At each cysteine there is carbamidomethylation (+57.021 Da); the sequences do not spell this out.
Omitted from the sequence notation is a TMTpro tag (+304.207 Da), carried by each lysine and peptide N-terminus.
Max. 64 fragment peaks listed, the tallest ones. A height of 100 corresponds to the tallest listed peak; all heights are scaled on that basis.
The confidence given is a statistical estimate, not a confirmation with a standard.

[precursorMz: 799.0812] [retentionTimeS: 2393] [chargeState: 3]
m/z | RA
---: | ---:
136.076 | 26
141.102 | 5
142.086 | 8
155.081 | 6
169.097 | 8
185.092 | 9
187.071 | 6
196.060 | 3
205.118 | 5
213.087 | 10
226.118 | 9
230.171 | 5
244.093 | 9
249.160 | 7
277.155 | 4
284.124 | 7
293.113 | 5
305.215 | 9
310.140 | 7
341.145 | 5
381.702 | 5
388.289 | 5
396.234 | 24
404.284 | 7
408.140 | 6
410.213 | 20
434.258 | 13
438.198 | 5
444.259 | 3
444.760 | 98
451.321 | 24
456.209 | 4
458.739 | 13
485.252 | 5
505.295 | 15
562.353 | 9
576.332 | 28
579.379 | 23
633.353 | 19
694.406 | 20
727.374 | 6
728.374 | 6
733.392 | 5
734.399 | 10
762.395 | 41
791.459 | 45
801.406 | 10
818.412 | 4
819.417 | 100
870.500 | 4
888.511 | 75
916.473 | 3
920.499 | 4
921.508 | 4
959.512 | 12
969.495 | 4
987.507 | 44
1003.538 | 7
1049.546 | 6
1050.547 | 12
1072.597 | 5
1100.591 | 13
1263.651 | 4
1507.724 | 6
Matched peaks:
136.076: imm(Y)
141.102: internal PA-CO
155.081: internal GP
169.097: internal PA
185.092: internal DP-CO
187.071: internal GE
213.087: internal DP
226.118: internal GPA
244.093: internal DQ
249.160: internal LY-CO
277.155: internal LY
284.124: internal EGP
293.113: internal YE
305.215: intact tag
310.140: internal DPP
341.145: internal PDQ
396.234: y4++
408.140: internal YED
434.258: b1
438.198: internal PPDQ
444.760: y5++
451.321: y1
505.295: b2
562.353: y2-NH3
576.332: b3
579.379: y2
633.353: b4
694.406: y3
734.399: a5
762.395: b5
791.459: y4
801.406: b6-H2O
819.417: b6
870.500: y5-H2O
888.511: y5
916.473: b7
959.512: a8
969.495: b8-H2O
987.507: b8
1003.538: y6
1072.597: a9
1100.591: b9
1263.651: b10
1507.724: b12
Matches:
* EAAGEGPALYEDPPDQK	99%
Formula: C93[13C]14H165N21[15N]4O36; Calculated mass: 2394.2200 Da; Precursor mass error: +0.7 ppm; Intensity explained: 86%; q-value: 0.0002; Taxon: Homo sapiens; Measured neutral mass: 2394.222 Da

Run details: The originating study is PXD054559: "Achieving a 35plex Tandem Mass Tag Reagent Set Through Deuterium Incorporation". Origin (species): Homo sapiens. Sample conditions: material: cells. The enzyme used for digestion was trypsin. Peptides were fragmented with HCD.